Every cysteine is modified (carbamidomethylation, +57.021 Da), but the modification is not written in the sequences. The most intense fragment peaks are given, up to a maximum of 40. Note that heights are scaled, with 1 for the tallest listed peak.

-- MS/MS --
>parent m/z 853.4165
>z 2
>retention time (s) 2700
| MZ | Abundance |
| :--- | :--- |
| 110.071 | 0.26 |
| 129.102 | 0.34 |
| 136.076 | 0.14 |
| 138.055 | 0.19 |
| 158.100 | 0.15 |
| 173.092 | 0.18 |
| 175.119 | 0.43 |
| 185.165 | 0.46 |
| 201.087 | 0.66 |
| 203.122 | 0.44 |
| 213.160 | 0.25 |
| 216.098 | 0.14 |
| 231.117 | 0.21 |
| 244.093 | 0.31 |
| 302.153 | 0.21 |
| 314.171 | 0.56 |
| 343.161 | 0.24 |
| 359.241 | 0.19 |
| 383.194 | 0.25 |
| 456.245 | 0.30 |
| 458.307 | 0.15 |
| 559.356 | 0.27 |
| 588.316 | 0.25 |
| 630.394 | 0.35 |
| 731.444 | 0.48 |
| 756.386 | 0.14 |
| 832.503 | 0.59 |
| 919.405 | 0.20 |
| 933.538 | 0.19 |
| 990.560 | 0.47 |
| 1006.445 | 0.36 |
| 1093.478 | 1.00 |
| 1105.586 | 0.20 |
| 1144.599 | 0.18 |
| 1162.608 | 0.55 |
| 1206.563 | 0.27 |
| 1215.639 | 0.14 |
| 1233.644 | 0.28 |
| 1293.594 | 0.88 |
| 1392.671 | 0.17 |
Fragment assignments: 175.119 = y1+ | 588.316 = y5+ | 919.405 = y8+ | 1006.445 = y9+ | 1093.478 = y10+ | 1206.563 = y11+ | 1293.594 = y12+ | 1392.671 = y13+ | 201.087 = b2+ | 314.171 = b3+ | 173.092 = a2+
Best hit: AELVSISSSEDEGNLR
Assignment confidence: confident, 99%
Next best: none close
PTMs: none; Monoisotopic mass: 1704.8166 Da; Share of listed intensity explained: 38%; Bonds covered: 9 of 15; Species: Oryctolagus cuniculus; Precursor neutral mass: 1704.818 Da; Stretches of unproven order: A1-E2, S9-D11, E12-L15

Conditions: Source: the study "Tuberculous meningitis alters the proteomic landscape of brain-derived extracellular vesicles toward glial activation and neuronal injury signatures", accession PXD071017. Species: Oryctolagus cuniculus. Recorded for this sample: material: brain-derived extracellular vesicles. For digestion, trypsin was used. Acquired on Orbitrap Exploris 240.